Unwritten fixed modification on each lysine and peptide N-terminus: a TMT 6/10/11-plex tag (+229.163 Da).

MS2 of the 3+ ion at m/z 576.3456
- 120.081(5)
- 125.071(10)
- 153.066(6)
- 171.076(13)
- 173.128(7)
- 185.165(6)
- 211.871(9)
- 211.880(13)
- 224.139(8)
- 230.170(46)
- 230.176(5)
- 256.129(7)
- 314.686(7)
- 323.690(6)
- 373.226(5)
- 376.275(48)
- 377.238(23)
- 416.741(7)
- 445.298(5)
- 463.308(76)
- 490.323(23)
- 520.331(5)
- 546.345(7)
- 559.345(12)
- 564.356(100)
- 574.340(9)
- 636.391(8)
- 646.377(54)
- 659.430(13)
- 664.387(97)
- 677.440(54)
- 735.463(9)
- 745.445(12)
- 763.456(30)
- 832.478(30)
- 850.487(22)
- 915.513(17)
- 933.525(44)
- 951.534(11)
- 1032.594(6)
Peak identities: 120.081 (immonium F), 230.170 (whole tag), 376.275 (y1+), 377.238 (b1+), 445.298 (y2-H2O+), 463.308 (y2+), 490.323 (b2+), 546.345 (y3-H2O+), 559.345 (b3-H2O+), 564.356 (y3+), 636.391 (a4+), 646.377 (b4-H2O+), 659.430 (y4-H2O+), 664.387 (b4+), 677.440 (y4+), 735.463 (a5+), 745.445 (b5-H2O+), 763.456 (b5+), 832.478 (b6-H2O+), 850.487 (b6+), 933.525 (b7-H2O+), 951.534 (b7+), 1032.594 (b8-H2O+)
Peptide: FLSSVSTVLTSK, probability 99%
Formula: C73[13C]8H137N15[15N]2O23
Theoretical neutral mass: 1726.0282 Da
Precursor error: -7.7 ppm
Intensity explained: 84%
Bond coverage: 10 of 11
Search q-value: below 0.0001
Observed mass: 1726.015 Da
Stretches of unproven order: none

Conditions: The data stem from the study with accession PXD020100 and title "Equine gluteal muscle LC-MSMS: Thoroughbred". The sample was taken from Equus caballus. Enzyme: trypsin. MS instrument: Q Exactive HF.